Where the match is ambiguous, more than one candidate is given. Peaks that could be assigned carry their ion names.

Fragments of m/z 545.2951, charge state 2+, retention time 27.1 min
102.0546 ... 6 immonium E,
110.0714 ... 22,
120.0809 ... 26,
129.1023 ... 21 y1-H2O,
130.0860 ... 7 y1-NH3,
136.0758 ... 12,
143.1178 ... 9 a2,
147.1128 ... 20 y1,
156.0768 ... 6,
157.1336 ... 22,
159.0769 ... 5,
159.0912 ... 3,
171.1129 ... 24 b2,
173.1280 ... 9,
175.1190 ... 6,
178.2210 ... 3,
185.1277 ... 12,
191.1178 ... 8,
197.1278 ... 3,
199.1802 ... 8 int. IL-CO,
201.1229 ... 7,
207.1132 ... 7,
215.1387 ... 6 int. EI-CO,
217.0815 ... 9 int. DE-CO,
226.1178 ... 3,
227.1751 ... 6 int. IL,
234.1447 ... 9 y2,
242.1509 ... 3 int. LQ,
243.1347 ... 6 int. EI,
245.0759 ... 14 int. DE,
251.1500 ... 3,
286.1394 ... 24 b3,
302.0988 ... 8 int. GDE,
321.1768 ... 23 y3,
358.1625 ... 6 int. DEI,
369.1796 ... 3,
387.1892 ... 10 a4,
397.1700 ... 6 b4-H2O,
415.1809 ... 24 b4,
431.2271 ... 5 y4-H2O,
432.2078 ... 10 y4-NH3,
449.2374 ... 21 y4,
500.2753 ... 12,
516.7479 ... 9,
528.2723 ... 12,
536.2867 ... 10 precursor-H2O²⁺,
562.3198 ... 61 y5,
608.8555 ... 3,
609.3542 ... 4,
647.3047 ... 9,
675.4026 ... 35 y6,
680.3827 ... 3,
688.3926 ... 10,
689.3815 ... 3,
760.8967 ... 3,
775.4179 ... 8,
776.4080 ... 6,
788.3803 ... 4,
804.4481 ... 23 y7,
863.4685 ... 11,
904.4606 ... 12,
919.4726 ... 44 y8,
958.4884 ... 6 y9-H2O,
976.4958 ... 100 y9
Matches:
1. LGDEILQSSK, almost certain
Molecular formula: C46H80N12O18 | Share of listed intensity explained: 68% | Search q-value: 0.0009 | Neutral mass: 1088.576 Da

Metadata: Recorded for this sample: run type: standard; material: synthetic tryptic peptide pool. Instrument and fragmentation method: Orbitrap Fusion ETD, HCD. The sample consists of synthetic peptides.